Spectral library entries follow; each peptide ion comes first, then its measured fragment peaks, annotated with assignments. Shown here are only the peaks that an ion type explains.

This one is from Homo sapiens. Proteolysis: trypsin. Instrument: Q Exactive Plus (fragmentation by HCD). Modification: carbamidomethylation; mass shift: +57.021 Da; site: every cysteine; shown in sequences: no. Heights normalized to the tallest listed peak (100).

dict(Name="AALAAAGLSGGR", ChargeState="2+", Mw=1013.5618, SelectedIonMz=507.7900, msms=[(115.087,17,"a2"),(143.082,24,"b2"),(158.093,11,"y1-NH3"),(175.119,45,"y1"),(214.119,14,"int AAA"),(256.166,59,"b3"),(289.162,9,"y3"),(299.207,10,"a4"),(327.203,22,"b4"),(359.168,8,"y4-NH3"),(376.194,20,"y4"),(398.241,8,"b5"),(489.281,11,"y5"),(546.300,70,"y6"),(617.338,75,"y7"),(688.372,100,"y8"),(759.411,74,"y9"),(872.495,10,"y10")])
P(correct): 99%

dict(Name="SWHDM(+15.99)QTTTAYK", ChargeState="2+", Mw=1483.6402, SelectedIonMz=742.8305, msms=[(110.072,100,"immonium H"),(129.102,46,"y1-H2O"),(130.087,46,"y1-NH3"),(136.076,73,"immonium Y"),(147.113,55,"y1"),(246.124,28,"a2"),(253.093,38,"int HD"),(274.118,8,"b2"),(292.166,14,"y2-H2O"),(310.176,62,"y2"),(381.213,26,"y3"),(393.166,20,"b3-H2O"),(411.178,34,"b3"),(482.262,15,"y4"),(526.205,19,"b4"),(543.721,6,"b9-H2O 2+"),(574.272,44,"y10-CH4SO 2+"),(583.303,11,"y5"),(606.270,53,"y10 2+"),(684.357,8,"y6"),(699.308,10,"y11 2+"),(710.832,11,"prec-CH4SO 2+"),(711.339,11,"prec-CH4SO 2+ 13C"),(884.349,10,"b7-H2O"),(895.456,25,"y8-CH4SO"),(902.351,10,"b7"),(959.438,9,"y8"),(1010.484,40,"y9-CH4SO"),(1074.477,24,"y9"),(1147.534,12,"y10-CH4SO"),(1157.471,11,"b10-H2O"),(1211.527,14,"y10")])
P(correct): 99%

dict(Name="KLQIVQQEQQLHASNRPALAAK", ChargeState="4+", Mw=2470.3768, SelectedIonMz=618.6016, msms=[(101.071,27,"immonium Q"),(102.055,6,"immonium E"),(110.071,39,"immonium H"),(129.102,100,"y1-H2O"),(130.086,28,"y1-NH3"),(147.113,37,"y1"),(200.139,7,"y2-H2O"),(218.150,10,"y2"),(242.186,7,"b2"),(341.220,8,"int QIV"),(370.246,10,"b3"),(483.331,17,"b4"),(499.788,10,"y10 2+"),(568.322,25,"y11 2+"),(582.396,18,"b5"),(624.864,13,"y12 2+"),(688.888,9,"y13 2+"),(744.409,8,"y14-NH3 2+"),(752.082,7,"b20 3+"),(838.518,7,"b7"),(872.949,10,"y16-NH3 2+"),(873.447,12,"y16-NH3 2+ 13C"),(881.464,12,"y16 2+"),(927.530,12,"y9"),(936.984,11,"y17-NH3 2+"),(998.561,11,"y10"),(1135.617,6,"y11")])
P(correct): 99%